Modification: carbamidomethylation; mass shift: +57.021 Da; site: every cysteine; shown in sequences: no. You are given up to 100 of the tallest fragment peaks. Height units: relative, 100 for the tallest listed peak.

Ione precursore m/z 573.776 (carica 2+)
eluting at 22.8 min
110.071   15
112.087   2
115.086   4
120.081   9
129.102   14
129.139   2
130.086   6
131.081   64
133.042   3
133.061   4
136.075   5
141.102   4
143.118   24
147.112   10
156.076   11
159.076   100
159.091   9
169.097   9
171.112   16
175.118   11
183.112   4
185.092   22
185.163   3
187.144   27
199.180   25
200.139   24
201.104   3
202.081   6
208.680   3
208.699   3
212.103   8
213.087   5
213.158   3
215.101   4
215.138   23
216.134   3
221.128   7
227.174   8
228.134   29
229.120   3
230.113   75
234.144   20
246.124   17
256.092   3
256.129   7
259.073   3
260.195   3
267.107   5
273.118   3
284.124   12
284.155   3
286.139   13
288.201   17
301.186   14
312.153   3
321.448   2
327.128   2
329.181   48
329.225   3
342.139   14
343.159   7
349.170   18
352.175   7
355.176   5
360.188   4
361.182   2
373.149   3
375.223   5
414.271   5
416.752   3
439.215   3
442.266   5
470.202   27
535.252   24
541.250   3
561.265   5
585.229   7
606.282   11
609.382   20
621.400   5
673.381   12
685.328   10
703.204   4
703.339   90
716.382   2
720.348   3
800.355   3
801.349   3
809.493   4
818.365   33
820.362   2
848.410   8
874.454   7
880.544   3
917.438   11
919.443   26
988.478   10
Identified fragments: y1-H2O = 129.102; y1-NH3 = 130.086; a2 = 131.081; internal PA-CO = 141.102; internal AV-CO = 143.118; y1 = 147.112; b2 = 159.076; immonium W = 159.091; internal PA = 169.097; internal AV = 171.112; internal DP-CO = 185.092; b3-H2O = 212.103; internal DP = 213.087; internal VD = 215.101; y2-H2O = 216.134; b3 = 230.113; y2 = 234.144; internal DPA = 284.124; internal AVD = 286.139; a4 = 301.186; internal VDP = 312.153; b4 = 329.181; y3 = 349.170; y6^2 = 352.175; internal PAW = 355.176; internal AWD = 373.149; internal DPAW = 470.202; y4 = 535.252; y5 = 606.282; y6-H2O = 685.328; y6 = 703.339; y7-H2O = 800.355; y7 = 818.365; y8 = 917.438; y9 = 988.478
Assignment: SAAVDPAWDSK
Confidence in the match: 99%
Mods: none
Calculated monoisotopic mass: 1145.5353 Da
Share of listed intensity explained: 61%
Bond coverage: 9 of 10
Measured neutral mass: 1145.537 Da
Cleavage: one end was not made by the enzyme
Stretches of unproven order: S1-A2

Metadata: The digestion used trypsin. Instrument used: Q Exactive. Fragmentation used: HCD.